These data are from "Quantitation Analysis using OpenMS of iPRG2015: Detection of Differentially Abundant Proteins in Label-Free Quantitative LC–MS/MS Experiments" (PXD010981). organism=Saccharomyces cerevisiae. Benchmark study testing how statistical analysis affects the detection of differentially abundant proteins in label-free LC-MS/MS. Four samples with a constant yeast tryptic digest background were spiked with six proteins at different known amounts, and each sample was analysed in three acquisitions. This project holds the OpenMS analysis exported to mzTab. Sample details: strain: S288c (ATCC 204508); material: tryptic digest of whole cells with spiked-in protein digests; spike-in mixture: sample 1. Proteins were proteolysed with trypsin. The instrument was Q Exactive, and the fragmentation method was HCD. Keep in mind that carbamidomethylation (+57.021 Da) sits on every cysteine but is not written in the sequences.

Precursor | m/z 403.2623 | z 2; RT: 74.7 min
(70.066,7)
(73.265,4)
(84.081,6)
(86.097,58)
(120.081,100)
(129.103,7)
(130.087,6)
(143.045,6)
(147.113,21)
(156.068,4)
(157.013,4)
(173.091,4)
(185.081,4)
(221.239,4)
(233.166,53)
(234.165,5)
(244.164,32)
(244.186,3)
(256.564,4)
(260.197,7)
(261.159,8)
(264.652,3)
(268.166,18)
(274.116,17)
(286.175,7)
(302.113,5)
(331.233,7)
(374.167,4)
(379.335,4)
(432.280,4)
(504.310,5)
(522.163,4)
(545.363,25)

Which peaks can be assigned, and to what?
m/z 84.081: Imm-K-NH3
m/z 86.097: Imm-L/I
m/z 120.081: Imm-F
m/z 129.103: y1-H2O
m/z 130.087: y1-NH3
m/z 147.113: y1
m/z 173.091: int(TA)
m/z 233.166: a2
m/z 260.197: y2
m/z 261.159: b2
m/z 268.166: int(LTA-H2O)
m/z 286.175: int(LTA)
m/z 331.233: y3
m/z 432.280: y4
m/z 545.363: y5

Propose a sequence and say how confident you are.
FLLTALK - 0.99

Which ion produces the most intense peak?
You are looking at Imm-F at m/z 120.081, which corresponds to the immonium ion of phenylalanine.

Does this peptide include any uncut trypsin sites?
None present.

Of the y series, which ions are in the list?
y1, y2, y3, y4 and y5.